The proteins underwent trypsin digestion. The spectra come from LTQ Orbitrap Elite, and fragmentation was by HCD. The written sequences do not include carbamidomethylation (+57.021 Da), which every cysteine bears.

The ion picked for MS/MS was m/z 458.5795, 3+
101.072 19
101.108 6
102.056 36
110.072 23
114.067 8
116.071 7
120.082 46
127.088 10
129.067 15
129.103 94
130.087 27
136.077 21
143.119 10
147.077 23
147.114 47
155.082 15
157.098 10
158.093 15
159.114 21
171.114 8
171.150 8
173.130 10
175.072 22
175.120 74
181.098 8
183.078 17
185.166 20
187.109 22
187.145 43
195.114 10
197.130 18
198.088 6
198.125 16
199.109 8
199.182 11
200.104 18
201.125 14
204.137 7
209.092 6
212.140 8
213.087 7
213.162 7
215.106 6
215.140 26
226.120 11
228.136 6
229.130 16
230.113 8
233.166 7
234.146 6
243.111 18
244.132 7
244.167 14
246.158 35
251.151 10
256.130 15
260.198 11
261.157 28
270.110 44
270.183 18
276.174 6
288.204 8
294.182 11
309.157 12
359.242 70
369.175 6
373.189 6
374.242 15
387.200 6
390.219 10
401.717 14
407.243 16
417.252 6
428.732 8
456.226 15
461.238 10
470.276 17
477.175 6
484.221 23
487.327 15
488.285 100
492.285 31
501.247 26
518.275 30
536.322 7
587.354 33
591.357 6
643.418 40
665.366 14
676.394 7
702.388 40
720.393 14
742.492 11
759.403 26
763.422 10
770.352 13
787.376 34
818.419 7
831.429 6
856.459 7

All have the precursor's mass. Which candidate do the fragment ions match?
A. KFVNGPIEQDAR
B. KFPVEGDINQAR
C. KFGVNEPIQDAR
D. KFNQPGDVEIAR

KFNQPGDVEIAR (D). Series b and y, matched ions: 4 for A, 5 for B, 4 for C and 14 for D.

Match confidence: 0.99
What each peak is: 175.120 [y1 +R], 246.158 [y2 +A], 359.242 [y3 +I], 488.285 [y4 +E], 587.354 [y5 +V], 294.182 [y5^2+], 702.388 [y6 +D], 759.403 [y7 +G], 856.459 [y8 +P], 428.732 [y8^2+], 276.174 [b2 +KF], 390.219 [b3 +N], 518.275 [b4 +Q], 787.376 [b7 +PGD], 158.093 [y1-17], 229.130 [y2-17], 470.276 [y4-18], 373.189 [b3-17], 501.247 [b4-17], 770.352 [b7-17], 101.108 [a1], 270.110 [int. PGD], 101.072 [imm Q], 102.056 [imm E], 120.082 [imm F]